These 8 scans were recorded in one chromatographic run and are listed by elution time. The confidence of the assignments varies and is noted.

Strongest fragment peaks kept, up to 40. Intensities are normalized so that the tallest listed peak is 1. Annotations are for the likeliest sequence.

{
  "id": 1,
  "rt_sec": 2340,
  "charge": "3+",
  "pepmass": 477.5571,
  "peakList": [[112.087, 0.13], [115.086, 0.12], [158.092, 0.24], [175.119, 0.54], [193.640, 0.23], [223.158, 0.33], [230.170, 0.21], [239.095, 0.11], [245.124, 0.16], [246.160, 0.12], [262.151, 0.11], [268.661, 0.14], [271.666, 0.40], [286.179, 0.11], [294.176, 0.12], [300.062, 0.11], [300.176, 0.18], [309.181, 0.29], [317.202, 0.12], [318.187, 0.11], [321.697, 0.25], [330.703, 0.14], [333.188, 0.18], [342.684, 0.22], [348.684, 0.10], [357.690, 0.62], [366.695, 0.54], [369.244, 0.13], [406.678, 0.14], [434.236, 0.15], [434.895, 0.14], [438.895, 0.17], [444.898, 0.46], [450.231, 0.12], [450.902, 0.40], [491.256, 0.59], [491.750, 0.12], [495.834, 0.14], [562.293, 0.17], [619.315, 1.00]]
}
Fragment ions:
619.315	y7
357.690	b5-H3PO4²⁺
491.256	y5
175.119	y1
444.898	parent-H3PO4³⁺
271.666	b3-H3PO4²⁺
158.092	y1-NH3
193.640	b1²⁺
230.170	whole tag
333.188	y3
300.176	b4-H3PO4²⁺
562.293	y6
245.124	y2-NH3
434.236	y4
406.678	b5²⁺
112.087	Imm-R-NH3
450.231	b8-H3PO4²⁺
262.151	y2
ID: (+229.16)-RSS(+79.97)GDGAGTASR (moderate); (+229.16)-RS(+79.97)SGDGAGTASR (very weak)
The doubt is over which residue is modified.

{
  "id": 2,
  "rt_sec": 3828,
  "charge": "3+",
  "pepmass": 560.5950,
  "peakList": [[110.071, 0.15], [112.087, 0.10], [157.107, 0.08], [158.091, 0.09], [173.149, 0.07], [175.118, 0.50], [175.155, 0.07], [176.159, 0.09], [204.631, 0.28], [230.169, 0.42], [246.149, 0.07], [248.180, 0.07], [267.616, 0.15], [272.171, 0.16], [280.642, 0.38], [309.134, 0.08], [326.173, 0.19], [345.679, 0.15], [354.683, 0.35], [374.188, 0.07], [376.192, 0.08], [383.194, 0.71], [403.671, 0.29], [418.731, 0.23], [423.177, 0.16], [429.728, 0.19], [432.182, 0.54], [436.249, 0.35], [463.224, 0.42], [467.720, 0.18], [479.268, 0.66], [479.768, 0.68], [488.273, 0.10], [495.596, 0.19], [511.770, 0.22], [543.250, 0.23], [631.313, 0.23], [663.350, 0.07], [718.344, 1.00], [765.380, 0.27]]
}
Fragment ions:
718.344	y7
383.194	b7-H3PO4²⁺
432.182	b7²⁺
175.118	y1
463.224	y4
230.169	whole tag
280.642	y5²⁺
354.683	b6-H3PO4²⁺
436.249	b2-H3PO4
403.671	b6²⁺
765.380	b7-H3PO4
631.313	y6
543.250	y5-NH3
326.173	b5-H3PO4²⁺
423.177	b7-H2O²⁺
110.071	Imm-H
267.616	b2²⁺
112.087	Imm-R-NH3
158.091	y1-NH3
309.134	b3-H2O²⁺
376.192	y3
157.107	y1-H2O
ID: (+229.16)-S(+79.97)HTGGGGVSAPSSNR (strong)
Theoretical neutral mass: 1678.7627 Da; Intensity explained: 66%; Bonds covered: 9 of 14

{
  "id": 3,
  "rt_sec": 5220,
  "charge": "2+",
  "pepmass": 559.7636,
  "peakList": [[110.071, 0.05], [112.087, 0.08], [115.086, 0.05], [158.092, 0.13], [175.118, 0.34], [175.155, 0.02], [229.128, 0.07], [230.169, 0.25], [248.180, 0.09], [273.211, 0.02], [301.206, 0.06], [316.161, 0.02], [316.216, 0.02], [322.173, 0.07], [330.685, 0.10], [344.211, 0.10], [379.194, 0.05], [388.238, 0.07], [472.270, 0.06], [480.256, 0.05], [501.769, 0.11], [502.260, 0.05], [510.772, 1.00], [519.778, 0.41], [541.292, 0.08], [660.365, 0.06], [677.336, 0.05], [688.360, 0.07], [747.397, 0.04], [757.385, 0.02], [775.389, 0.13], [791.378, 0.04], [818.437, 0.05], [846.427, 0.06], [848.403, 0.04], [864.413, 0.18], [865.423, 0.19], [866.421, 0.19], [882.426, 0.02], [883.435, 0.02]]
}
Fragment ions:
510.772	parent-H3PO4²⁺
175.118	y1
230.169	whole tag
158.092	y1-NH3
775.389	b5-H3PO4
344.211	b1
541.292	b3-H3PO4
112.087	Imm-R-NH3
688.360	b4-H3PO4
229.128	y2-NH3
472.270	b2
846.427	b6-H3PO4
480.256	y4
677.336	y6-H3PO4
316.161	y3-NH3
316.216	a1
ID: (+229.16)-NQS(+79.97)FSAR (very strong)
Theoretical neutral mass: 1117.5120 Da; Intensity explained: 56%; Bonds covered: 4 of 6

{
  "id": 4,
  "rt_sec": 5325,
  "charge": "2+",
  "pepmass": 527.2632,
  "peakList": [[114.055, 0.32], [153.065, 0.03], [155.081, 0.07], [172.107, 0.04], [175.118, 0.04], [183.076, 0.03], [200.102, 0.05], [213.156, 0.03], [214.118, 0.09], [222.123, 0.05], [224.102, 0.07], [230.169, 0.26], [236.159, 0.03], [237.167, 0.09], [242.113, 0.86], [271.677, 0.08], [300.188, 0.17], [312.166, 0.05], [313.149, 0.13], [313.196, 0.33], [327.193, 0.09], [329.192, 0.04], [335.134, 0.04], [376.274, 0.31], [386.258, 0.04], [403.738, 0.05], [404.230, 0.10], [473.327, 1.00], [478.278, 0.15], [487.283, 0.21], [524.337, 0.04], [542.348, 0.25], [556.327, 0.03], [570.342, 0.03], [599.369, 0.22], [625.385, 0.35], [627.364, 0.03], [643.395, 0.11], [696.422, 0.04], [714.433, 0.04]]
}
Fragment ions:
473.327	y2
242.113	b2
114.055	b1
376.274	y1
230.169	whole tag
542.348	y3-H3PO4
313.149	b3
643.395	y4-H3PO4
214.118	a2
224.102	b2-H2O
200.102	internal QA
172.107	internal QA-CO
714.433	y5-H3PO4
ID: (+42.01)-AQATS(+79.97)PK(+229.16) (very strong)
Theoretical neutral mass: 1052.5106 Da; Intensity explained: 59%; Bonds covered: 5 of 6

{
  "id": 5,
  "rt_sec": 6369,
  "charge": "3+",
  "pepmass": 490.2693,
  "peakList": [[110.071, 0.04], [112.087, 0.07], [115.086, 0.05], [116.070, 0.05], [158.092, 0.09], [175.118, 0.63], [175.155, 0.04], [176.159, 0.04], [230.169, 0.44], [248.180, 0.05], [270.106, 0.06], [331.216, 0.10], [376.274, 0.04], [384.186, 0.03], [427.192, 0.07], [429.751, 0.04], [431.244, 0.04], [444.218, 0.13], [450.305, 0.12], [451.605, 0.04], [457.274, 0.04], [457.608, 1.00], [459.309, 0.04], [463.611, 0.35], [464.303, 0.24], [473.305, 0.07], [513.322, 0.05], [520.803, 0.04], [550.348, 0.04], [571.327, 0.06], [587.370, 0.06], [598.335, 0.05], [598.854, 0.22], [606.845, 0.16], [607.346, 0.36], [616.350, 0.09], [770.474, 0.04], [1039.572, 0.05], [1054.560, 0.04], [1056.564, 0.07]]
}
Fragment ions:
457.608	parent-H3PO4³⁺
175.118	y1
230.169	whole tag
464.303	b5-H3PO4²⁺
598.854	b8-H3PO4²⁺
444.218	y4
331.216	b1
158.092	y1-NH3
427.192	y4-NH3
112.087	Imm-R-NH3
270.106	internal PGD
513.322	b3-H3PO4
520.803	y8-H3PO4²⁺
429.751	y6²⁺
ID: (+229.16)-TLS(+79.97)GK(+229.16)PGDR (very strong)
Theoretical neutral mass: 1467.7852 Da; Intensity explained: 60%; Bonds covered: 4 of 8

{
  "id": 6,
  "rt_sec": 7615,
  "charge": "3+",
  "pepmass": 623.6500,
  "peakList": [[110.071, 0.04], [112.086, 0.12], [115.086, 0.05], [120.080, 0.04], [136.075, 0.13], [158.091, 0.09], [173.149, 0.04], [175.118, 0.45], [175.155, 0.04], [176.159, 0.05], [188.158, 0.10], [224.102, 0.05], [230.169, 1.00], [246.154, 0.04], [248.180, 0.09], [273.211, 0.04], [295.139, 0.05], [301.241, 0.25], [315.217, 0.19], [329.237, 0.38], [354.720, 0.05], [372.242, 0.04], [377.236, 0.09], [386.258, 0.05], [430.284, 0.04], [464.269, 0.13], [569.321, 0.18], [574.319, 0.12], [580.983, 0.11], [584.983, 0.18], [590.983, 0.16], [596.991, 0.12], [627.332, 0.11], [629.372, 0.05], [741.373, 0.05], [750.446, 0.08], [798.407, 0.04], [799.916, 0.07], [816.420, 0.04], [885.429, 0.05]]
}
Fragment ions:
230.169	whole tag
175.118	y1
315.217	y3²⁺
590.983	parent-H3PO4³⁺
464.269	b2
136.075	Imm-Y
112.086	Imm-R-NH3
627.332	b3
158.091	y1-NH3
377.236	b1
741.373	b4
885.429	b6
120.080	Imm-F
ID: (+229.16)-FSYNSGTSS(+79.97)PK(+229.16)R (moderate); (+229.16)-FSYNSGTS(+79.97)SPK(+229.16)R (very weak); (+229.16)-FSYNSGT(+79.97)SSPK(+229.16)R (very weak)
The doubt is over which residue is modified.

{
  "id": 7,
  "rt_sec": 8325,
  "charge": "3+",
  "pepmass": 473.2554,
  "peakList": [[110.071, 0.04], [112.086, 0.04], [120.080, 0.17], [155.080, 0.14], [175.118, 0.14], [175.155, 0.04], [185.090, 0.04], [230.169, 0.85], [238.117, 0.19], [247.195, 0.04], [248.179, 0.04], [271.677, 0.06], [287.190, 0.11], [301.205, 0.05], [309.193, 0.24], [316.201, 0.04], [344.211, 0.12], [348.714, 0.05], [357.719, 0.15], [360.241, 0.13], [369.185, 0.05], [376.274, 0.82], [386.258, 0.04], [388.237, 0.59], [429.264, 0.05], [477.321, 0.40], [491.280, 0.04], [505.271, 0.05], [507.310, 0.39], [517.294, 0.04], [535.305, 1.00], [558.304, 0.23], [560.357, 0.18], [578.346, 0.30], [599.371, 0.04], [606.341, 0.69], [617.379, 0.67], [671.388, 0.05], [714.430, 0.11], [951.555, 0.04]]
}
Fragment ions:
535.305	b3
230.169	whole tag
376.274	y1
606.341	b4
617.379	y4-H3PO4
388.237	b2
477.321	y2
507.310	a3
578.346	a4
309.193	y4-H3PO4²⁺
560.357	y3-H3PO4
120.080	Imm-F
357.719	y5-H3PO4²⁺
155.080	internal PG
360.241	a2
714.430	y5-H3PO4
287.190	b1
517.294	b3-H2O
ID: (+229.16)-GTFAPGT(+79.97)TK(+229.16) (very strong)
Theoretical neutral mass: 1416.7420 Da; Intensity explained: 83%; Bonds covered: 6 of 8

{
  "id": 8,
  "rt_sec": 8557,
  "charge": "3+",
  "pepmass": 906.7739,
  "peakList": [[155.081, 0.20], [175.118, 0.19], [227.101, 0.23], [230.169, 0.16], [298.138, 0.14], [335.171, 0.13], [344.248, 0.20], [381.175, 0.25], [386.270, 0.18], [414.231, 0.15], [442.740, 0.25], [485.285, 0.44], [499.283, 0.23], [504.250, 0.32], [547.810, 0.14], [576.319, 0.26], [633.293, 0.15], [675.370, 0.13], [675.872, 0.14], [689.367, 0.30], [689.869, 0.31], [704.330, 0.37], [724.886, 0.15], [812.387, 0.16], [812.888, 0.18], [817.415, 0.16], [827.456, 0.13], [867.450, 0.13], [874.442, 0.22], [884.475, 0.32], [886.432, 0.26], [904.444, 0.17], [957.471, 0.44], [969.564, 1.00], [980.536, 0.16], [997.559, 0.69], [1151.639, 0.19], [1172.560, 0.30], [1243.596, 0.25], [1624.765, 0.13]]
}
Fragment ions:
969.564	a7
997.559	b7
957.471	y10-H3PO4
704.330	y7
504.250	y5
884.475	b6
689.869	b11²⁺ 13C
689.367	b11²⁺
1172.560	y12-H3PO4
886.432	y9-H3PO4
576.319	b9²⁺
381.175	internal PGPE
1243.596	y13-H3PO4
442.740	b6²⁺
499.283	b7²⁺
227.101	internal PE
155.081	internal PG
1151.639	b9
175.118	y1
386.270	b1
812.888	y17-H3PO4²⁺ 13C
230.169	whole tag
812.387	y17-H3PO4²⁺
817.415	y8
980.536	b7-NH3
633.293	y6
724.886	b12²⁺
414.231	b5²⁺
298.138	internal PEA
547.810	b8²⁺
867.450	b6-NH3
827.456	b5
ID: (+229.16)-RPSQEGLPGPEASQAS(+79.97)LAESQGGR (strong); (+229.16)-RPSQEGLPGPEAS(+79.97)QASLAESQGGR (very weak)
The doubt is over which residue is modified.
Theoretical neutral mass: 2717.2973 Da; Intensity explained: 84%; Bonds covered: 13 of 23

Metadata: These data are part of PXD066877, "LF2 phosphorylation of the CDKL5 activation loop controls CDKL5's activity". Sample source (organism): Chlamydomonas reinhardtii. Experimental condition: method: TMT 6-plex, Q Exactive Plus. The peptides come from proteins digested with trypsin. The technique used to fragment the peptides was HCD.